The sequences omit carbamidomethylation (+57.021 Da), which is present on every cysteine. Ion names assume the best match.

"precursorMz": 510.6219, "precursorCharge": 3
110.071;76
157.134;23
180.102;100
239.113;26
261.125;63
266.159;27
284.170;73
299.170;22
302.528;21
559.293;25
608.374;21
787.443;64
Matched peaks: y2 284.170, y7 787.443, b2 261.125, b5 559.293, y2-H2O 266.159, b6-CH4SO 608.374, internal-TH 239.113, internal-LAN 299.170, imm(H) 110.071
Best candidate: LM(ox)LANLAAALFTHK - good
Formula: C70H116N18O18S | Calculated monoisotopic mass: 1528.8436 Da | Matched intensity: 73% | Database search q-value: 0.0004 | Residues the ladder does not order: L1-M2, L3-N5, L6-A7, A8-T12, H13-K14

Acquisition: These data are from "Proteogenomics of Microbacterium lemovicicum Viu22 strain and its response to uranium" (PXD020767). The material is from Microbacterium sp. LEw-1055. Sample details: strain: Viu22. The digesting enzyme was trypsin. Run on Q Exactive HF.